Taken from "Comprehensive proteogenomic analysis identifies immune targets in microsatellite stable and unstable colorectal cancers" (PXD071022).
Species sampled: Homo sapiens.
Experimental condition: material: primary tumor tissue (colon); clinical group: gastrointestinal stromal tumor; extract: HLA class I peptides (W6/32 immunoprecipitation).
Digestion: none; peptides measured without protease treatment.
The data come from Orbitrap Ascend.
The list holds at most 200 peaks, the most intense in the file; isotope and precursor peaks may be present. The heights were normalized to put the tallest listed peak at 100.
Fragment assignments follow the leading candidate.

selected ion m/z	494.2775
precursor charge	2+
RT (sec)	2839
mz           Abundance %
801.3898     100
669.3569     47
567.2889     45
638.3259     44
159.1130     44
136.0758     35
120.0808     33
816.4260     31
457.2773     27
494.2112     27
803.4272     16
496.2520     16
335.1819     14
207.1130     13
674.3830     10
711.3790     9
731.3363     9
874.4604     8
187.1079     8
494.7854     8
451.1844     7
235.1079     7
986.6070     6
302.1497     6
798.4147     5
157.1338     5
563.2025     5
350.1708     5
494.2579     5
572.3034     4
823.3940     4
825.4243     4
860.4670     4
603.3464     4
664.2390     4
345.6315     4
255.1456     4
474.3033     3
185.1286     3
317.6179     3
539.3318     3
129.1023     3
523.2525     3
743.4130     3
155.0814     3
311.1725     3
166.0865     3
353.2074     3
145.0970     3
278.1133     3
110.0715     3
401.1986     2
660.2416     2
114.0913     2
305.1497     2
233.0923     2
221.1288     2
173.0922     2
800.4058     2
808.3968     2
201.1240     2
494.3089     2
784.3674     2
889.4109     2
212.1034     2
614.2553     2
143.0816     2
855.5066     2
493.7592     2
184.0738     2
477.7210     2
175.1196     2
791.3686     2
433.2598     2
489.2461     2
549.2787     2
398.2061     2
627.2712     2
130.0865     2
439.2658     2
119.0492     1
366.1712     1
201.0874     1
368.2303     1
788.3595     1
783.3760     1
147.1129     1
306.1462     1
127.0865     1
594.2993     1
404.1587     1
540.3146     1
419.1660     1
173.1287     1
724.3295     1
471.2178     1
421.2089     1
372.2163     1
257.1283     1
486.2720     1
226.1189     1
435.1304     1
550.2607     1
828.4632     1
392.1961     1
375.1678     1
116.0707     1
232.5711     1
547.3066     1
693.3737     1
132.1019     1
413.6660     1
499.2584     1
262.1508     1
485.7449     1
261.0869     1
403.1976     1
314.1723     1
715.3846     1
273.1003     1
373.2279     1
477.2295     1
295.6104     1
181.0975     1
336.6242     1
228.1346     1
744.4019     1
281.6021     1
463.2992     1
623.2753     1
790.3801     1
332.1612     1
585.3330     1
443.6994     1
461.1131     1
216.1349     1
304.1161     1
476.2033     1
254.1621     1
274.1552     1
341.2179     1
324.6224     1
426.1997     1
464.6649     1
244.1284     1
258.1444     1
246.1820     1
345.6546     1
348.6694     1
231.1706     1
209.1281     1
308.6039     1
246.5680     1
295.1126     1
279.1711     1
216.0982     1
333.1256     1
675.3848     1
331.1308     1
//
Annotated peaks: 132.1019 = y1 +L | 231.1706 = y2 +V | 474.3033 = y4 +SR | 603.3464 = y5 +E | 674.3830 = y6 +A | 803.4272 = y7 +E | 874.4604 = y8 +A | 185.1286 = b2 +LA | 314.1723 = b3 +E | 114.0913 = y1-H2O | 457.2773 = y4-NH3 | 585.3330 = y5-H2O | 157.1338 = a2 | 675.3848 = y6 M+1
Ranking:
- LAEAESRVL	probable
Mass error: +0.8 ppm
Explained intensity: 10%
Backbone bonds with an ion: 7 of 8
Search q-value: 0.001
Protein match: Cdc42-interacting protein 4 (TRIP10, Q15642)
Protein positions: 468-476
Stretches of unproven order: S6-R7
Probable co-eluting peptide: YNGNTALHV (2+), giving 255.1456 = y2 | 278.1133 = b2 | 368.2303 = y3 | 439.2658 = y4 | 540.3146 = y5 | 711.3790 = y7 | 825.4243 = y8